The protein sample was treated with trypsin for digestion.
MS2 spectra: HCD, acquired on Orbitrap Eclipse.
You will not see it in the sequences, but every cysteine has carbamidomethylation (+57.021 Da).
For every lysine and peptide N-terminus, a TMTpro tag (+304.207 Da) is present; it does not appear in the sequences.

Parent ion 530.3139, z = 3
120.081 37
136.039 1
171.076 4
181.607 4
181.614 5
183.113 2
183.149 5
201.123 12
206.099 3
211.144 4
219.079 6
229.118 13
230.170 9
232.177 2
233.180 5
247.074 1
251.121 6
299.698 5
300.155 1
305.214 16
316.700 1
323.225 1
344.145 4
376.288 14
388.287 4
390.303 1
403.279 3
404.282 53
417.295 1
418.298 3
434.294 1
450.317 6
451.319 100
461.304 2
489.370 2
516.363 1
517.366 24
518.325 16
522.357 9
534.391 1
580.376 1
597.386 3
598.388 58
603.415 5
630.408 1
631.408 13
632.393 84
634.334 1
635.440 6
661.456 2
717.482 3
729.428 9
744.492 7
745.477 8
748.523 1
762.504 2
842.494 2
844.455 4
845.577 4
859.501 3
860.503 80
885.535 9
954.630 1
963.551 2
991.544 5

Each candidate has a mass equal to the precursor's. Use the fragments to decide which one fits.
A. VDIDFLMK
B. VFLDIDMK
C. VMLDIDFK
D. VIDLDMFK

The answer is D, VIDLDMFK.

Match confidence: 99%
Matched peaks: 120.08 is immonium F | 201.12 is internal ID-CO | 219.08 is internal DM-CO | 229.12 is internal ID | 247.07 is internal DM | 299.70 is y(2)(2+) | 305.21 is intact tag | 344.15 is internal DLD | 376.29 is a(1) | 404.28 is b(1) | 434.29 is y(1)-NH3 | 451.32 is y(1) | 489.37 is a(2) | 517.37 is b(2) | 580.38 is y(2)-H2O | 598.39 is y(2) | 632.39 is b(3) | 717.48 is a(4) | 729.43 is y(3) | 745.48 is b(4) | 842.49 is b(5)-H2O | 844.46 is y(4) | 860.50 is b(5) | 963.55 is a(6) | 991.54 is b(6)